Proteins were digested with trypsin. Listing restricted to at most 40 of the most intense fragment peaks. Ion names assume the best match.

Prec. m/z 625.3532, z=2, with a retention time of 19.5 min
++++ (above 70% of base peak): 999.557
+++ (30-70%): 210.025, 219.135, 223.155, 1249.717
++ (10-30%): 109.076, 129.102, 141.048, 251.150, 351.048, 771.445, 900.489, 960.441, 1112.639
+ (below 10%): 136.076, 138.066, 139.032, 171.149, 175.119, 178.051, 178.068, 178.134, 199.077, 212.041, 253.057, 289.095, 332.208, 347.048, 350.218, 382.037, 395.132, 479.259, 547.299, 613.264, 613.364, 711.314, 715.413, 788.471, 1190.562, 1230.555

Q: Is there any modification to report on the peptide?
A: None to report.

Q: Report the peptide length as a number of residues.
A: Residues: 11.

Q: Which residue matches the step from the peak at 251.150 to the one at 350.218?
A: A gap of 99.068 fits valine (V), residue mass 99.068.

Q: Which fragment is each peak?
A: y1 = 175.119 | y7 = 771.445 | y8 = 900.489 | y9 = 999.557 | y10 = 1112.639 | b2 = 251.150 | b3 = 350.218 | b4 = 479.259 | b3-H2O = 332.208 | a2 = 223.155

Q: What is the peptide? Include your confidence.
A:
  HIVEGLQQVAR (high, 99%)

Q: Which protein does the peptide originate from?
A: Glucokinase (ACA1_177380, L8GT25), residues 73 to 83.